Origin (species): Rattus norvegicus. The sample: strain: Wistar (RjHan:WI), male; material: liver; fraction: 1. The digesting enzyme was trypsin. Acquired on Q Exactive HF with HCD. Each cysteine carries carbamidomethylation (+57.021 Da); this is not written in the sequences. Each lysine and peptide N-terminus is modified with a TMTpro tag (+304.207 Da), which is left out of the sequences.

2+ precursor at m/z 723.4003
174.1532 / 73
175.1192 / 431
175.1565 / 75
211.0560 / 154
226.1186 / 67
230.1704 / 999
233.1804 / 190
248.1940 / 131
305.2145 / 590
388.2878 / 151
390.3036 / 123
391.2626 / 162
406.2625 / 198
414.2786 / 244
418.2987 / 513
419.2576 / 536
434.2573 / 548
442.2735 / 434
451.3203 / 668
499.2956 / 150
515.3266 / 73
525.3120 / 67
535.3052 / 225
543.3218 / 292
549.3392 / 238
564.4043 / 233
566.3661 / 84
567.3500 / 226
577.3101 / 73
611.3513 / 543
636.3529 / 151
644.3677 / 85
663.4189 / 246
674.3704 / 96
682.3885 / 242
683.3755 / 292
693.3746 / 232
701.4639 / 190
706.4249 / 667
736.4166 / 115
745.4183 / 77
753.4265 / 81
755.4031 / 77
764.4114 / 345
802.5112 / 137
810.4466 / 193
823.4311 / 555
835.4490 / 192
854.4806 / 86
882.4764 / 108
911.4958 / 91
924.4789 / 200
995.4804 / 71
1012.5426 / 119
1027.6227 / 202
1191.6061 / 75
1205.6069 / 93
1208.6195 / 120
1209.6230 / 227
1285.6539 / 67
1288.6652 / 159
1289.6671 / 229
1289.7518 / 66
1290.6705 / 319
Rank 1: ETTGAACK
How sure: near certain, 99%
Mass error: +1.3 ppm; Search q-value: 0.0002; From protein: Glutathione S-transferase kappa 1 (Gstk1, P24473); Residues: 170-177; Species: Rattus norvegicus; Precursor neutral mass: 1444.786 Da; Order taken from the database: none
What each peak is: tag ion = 305.2145, a1 = 406.2625, b1 = 434.2573, y1 = 451.3203, b2 = 535.3052, y2 = 611.3513, b3 = 636.3529, y3 = 682.3885, b4 = 693.3746, a5 = 736.4166, y4 = 753.4265, b5 = 764.4114, y5 = 810.4466, b6 = 835.4490, y6 = 911.4958, b7 = 995.4804, y7 = 1012.5426